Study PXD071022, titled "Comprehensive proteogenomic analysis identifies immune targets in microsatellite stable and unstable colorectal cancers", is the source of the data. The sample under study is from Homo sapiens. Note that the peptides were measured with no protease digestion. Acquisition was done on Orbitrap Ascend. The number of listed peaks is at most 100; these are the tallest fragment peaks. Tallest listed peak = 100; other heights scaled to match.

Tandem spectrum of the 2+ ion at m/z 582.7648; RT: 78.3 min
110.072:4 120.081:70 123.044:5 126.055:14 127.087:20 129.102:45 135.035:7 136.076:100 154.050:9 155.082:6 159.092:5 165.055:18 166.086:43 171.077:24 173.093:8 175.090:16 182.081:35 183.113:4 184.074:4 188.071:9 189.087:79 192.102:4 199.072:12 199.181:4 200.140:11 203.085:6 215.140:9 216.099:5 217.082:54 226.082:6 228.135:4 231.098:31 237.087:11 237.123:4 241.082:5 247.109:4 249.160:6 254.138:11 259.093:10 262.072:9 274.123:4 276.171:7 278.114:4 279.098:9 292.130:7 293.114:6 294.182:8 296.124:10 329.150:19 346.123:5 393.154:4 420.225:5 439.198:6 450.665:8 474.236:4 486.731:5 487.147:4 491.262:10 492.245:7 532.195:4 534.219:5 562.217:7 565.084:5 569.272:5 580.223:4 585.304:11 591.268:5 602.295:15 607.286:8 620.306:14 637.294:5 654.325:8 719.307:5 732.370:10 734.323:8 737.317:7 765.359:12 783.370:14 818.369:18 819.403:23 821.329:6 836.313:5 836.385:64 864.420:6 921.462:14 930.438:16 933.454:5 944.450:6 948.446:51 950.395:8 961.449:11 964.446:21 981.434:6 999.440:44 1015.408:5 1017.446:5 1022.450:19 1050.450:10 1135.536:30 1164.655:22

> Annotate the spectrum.
- Imm-F, 120.08
- Imm-Y, 136.08
- y1, 166.09
- a2, 189.09
- b2-18, 199.07
- b2, 217.08
- int EE-28, 231.10
- int EE-18, 241.08
- int EE, 259.09
- int FK, 276.17
- int QY, 292.13
- y2, 329.15
- b3, 346.12
- int KQY, 420.23
- y3-18, 439.20
- int SFKQ, 491.26
- int ESFK, 492.25
- b5-18, 562.22
- b5, 580.22
- y4, 585.30
- y5, 732.37
- b7-18, 818.37
- y6, 819.40
- b7, 836.39
- y7-18, 930.44
- y7, 948.45
- b8-18, 981.43
- b8, 999.44

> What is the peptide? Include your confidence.
1. SEESFKQYF 99%

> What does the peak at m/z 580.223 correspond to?
At m/z 580.223: b5, corresponding to the first 5 residues (SEESF), charge 1+.

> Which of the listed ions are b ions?
b2, b3, b5, b7 and b8.

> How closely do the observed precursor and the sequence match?
Since the calculated m/z is 582.7640, the error works out to +1.3 ppm.